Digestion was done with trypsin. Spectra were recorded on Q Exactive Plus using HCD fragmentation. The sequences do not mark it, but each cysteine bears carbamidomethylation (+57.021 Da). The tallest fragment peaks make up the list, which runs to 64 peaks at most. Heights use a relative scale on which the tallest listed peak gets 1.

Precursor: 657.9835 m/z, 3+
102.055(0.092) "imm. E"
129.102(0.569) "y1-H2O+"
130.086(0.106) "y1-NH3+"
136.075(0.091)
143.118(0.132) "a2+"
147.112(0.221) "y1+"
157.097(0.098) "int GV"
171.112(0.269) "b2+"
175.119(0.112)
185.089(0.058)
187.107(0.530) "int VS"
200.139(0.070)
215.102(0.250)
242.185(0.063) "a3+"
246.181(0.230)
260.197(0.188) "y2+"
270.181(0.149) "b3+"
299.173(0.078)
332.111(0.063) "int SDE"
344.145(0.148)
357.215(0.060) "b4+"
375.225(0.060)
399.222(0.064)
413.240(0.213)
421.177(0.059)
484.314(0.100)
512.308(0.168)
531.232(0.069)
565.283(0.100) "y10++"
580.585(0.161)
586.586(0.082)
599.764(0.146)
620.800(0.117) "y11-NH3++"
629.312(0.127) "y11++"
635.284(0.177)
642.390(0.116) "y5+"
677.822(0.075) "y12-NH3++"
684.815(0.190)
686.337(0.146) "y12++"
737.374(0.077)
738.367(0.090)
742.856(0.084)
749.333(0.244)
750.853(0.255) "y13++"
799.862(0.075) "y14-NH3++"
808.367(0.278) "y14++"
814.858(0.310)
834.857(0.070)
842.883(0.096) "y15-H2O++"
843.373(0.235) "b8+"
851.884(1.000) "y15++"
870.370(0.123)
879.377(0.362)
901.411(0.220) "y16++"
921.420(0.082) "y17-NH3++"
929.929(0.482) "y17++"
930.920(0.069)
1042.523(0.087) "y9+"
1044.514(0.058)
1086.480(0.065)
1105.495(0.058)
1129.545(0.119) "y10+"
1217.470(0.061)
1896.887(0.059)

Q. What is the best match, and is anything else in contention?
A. LGVSDENQSNNGDRPEIK - 99%

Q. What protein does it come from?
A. RNA helicase (AXG93_40s1050, A0A176WBM6), residues 42 to 59.

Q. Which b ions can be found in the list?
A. b2, b3, b4 and b8.

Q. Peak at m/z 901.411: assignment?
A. The peak at m/z 901.411 is assigned to y16++, which represents the last 16 residues (VSDENQSNNGDRPEIK), charge 2+.

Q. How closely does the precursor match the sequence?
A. The mass error is -0.3 ppm, as the calculated m/z is 657.9837.